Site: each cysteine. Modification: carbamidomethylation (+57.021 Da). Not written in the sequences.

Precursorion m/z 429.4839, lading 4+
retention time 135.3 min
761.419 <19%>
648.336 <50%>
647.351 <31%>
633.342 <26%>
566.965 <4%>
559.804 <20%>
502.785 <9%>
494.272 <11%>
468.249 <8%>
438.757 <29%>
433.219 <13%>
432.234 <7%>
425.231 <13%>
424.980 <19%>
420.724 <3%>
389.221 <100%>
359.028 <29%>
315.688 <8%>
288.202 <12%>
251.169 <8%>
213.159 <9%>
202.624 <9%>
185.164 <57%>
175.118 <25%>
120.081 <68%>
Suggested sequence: QALHFNQVFEVARR
Posterior probability: 0.99
Precursor error: +0.1 ppm
Cleavages seen: 9 of 13
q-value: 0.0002
From protein: Arginine--tRNA ligase (argS, Q88CU1)
Taxon: Pseudomonas putida
Observed mass: 1713.906 Da
Annotated peaks:
761.419 <19%> [?]
648.336 <50%> [b11-H2O++]
647.351 <31%> [?]
633.342 <26%> [y10++]
566.965 <4%> [?]
559.804 <20%> [y9++]
502.785 <9%> [y8++]
494.272 <11%> [y8-NH3++]
468.249 <8%> [y11+++]
438.757 <29%> [y7++]
433.219 <13%> [b4-NH3]
432.234 <7%> [b4-H2O]
425.231 <13%> [precursor-NH3++++]
424.980 <19%> [precursor-H2O++++]
420.724 <3%> [?]
389.221 <100%> [y6++]
359.028 <29%> [?]
315.688 <8%> [y5++]
288.202 <12%> [?]
251.169 <8%> [y4++]
213.159 <9%> [?]
202.624 <9%> [?]
185.164 <57%> [?]
175.118 <25%> [y1]
120.081 <68%> [immonium F]

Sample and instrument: Source species: Pseudomonas putida KT2440. Experimental condition: strain: PaW85 (KT2440 isogenic); material: whole cells; genotype: wild type; medium: M9 glucose + casamino acids; time: mid-log phase. The proteins were cleaved with trypsin. Run on LTQ Orbitrap XL.